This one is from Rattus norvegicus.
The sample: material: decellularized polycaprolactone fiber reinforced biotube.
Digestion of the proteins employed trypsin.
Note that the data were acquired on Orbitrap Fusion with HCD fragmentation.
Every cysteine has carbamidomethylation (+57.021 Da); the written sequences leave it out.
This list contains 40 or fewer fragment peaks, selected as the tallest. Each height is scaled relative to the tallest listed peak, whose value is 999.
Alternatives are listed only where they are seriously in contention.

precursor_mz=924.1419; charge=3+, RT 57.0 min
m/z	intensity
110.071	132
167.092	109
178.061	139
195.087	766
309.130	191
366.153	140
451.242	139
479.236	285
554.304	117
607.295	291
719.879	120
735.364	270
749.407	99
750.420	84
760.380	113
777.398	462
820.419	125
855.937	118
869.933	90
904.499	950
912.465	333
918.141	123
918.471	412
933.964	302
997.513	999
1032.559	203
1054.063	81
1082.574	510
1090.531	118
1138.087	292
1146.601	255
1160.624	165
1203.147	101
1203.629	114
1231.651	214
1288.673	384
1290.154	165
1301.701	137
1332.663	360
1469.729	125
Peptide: GHNGLQGLP[Oxidation]GLAGLHGDQGAPGPVGPAGPR
P(correct): 70%
Close rivals: anything else (prob. 30%)
Fragment assignments:
110.071	132	Imm-H
167.092	109	a2
178.061	139	?
195.087	766	b2
309.130	191	b3
366.153	140	b4
451.242	139	a5
479.236	285	b5
554.304	117	y6
607.295	291	b6
719.879	120	b15++
735.364	270	y16++
749.407	99	a8
750.420	84	y8
760.380	113	b8-NH3
777.398	462	b8
820.419	125	y18++
855.937	118	y19++
869.933	90	b18++
904.499	950	y10
912.465	333	?
918.141	123	p-H2O+++
918.471	412	p-NH3+++
933.964	302	b20++
997.513	999	y22++
1032.559	203	y12
1054.063	81	y23++
1082.574	510	y24++
1090.531	118	?
1138.087	292	y25-NH3++
1146.601	255	y25++
1160.624	165	y13
1203.147	101	y26++
1203.629	114	?
1231.651	214	y27++
1288.673	384	y28++
1290.154	165	b29-NH3++
1301.701	137	b14
1332.663	360	y15
1469.729	125	y16